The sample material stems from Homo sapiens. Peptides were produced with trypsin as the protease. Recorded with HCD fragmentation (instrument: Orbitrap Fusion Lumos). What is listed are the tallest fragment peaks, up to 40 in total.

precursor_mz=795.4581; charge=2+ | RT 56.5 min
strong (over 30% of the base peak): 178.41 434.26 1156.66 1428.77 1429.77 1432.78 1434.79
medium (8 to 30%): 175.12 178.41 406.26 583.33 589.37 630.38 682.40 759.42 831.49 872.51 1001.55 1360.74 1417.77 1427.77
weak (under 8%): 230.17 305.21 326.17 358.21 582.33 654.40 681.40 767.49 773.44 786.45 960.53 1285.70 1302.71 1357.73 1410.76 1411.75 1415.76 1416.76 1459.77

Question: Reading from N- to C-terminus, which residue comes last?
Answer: Arginine (R)

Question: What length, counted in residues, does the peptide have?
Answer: Number of residues: 11.

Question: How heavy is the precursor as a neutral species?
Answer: 1588.902 Da, calculated as (m/z − 1.00728) × 2.

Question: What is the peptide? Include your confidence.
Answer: (tmtpro)-EPVQ(deam)LETLSIR
Confidence in the match: 99%

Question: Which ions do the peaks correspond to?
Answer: y1 175.12, cleaved tag 305.21, internal-PVQ(deam) 326.17, y3-NH3 358.21, a1 406.26, b1 434.26, y5 589.37, b3 630.38, b4 759.42, precursor-H2O^2 786.45, y7 831.49, b5 872.51, y8 960.53, b6 1001.55, y10 1156.66, b9 1302.71

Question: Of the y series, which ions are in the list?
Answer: y1, y5, y7, y8 and y10.

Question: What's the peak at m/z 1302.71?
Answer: m/z 1302.71 corresponds to b9, i.e. the first 9 residues (EPVQLETLS), charge 1+.

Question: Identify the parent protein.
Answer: Small nuclear ribonucleoprotein Sm D1 (SNRPD1, P62314), residues 51 to 61.

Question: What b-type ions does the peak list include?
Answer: b1, b3, b4, b5, b6 and b9.